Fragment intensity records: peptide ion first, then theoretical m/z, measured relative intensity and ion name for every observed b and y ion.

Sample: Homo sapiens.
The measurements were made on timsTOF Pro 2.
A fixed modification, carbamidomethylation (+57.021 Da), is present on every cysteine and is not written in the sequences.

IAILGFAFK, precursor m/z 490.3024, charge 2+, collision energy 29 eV
294.181:420 "y2"
298.213:656 "b3"
365.218:351 "y3"
512.287:293 "y4"
569.308:640 "y5"
682.392:999 "y6"
795.476:490 "y7"
866.513:721 "y8"

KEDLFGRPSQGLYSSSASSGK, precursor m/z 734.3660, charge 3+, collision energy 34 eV
291.166:583 "y3"
423.727:855 "b7++"
437.201:710 "y9++"
710.332:999 "y8"
873.395:430 "y9"
914.963:460 "y18++"
972.477:644 "y19++"
1036.998:644 "y20++"

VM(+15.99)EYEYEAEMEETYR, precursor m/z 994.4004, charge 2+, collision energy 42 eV
247.111:465 "b2"
338.182:363 "y2"
376.154:517 "b3"
439.230:594 "y3"
539.217:541 "b4"
568.273:402 "y4"
668.260:999 "b5"
697.315:255 "y5"
828.356:440 "y6"
831.323:342 "b6"
957.398:251 "y7"
960.366:238 "b7"
1028.435:577 "y8"
1031.403:409 "b8"
1157.478:77 "y9"
1160.445:409 "b9"
1291.486:227 "b10"
1320.541:276 "y10"
1449.584:311 "y11"

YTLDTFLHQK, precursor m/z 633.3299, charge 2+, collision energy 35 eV
378.202:829 "b3"
412.230:823 "y3"
493.229:999 "b4"
525.314:919 "y4"
672.383:840 "y5"
773.430:710 "y6"
888.457:607 "y7"
1001.541:465 "y8"
1102.589:562 "y9"